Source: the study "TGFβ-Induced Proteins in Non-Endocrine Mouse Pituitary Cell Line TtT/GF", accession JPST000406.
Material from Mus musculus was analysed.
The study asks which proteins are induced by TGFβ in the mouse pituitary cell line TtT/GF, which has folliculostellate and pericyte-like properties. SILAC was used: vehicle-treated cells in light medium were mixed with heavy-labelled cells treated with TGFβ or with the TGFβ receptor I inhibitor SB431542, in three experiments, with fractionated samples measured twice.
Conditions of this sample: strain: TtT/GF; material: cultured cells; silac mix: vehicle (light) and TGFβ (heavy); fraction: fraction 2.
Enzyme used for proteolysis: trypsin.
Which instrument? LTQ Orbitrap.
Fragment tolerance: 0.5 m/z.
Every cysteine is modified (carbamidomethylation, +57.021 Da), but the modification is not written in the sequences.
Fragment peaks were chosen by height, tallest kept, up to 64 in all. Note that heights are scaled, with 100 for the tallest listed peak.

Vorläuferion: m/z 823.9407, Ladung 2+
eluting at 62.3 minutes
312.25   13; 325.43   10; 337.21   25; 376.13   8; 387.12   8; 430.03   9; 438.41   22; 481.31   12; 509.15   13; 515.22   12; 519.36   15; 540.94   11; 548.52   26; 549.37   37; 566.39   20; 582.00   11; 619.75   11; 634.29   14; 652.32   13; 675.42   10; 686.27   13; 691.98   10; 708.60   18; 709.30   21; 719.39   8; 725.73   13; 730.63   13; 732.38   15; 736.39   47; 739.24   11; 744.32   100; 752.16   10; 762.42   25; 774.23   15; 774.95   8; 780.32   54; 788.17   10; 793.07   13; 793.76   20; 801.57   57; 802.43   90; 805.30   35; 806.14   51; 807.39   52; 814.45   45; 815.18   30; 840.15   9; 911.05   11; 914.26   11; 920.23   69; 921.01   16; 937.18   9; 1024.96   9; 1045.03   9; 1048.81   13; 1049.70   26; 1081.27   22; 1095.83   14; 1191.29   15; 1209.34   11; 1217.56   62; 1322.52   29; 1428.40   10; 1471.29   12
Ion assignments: 438.41: y4+, 566.39: y5+ +Q, 736.39: y7+ +GL, 807.39: y8+ +A, 920.23: y9+ +I, 1049.70: y10+ +E, 1217.56: y12+ +PA, 430.03: b5+, 1322.52: b14+, 719.39: y7-NH3+, 509.15: b6-H2O+, 709.30: b8-H2O+, 814.45: parent-H2O++
Rank 1: VSEGGPAEIAGLQIGDK(+6)
Match probability: 99%
Mods: a heavy SILAC label on K17 | Calculated mass: 1645.8618 Da | Mass error: +3.0 ppm | Cleavages seen: 8 of 16 | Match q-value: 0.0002 | Taxon: Mus musculus | Precursor neutral mass: 1645.867 Da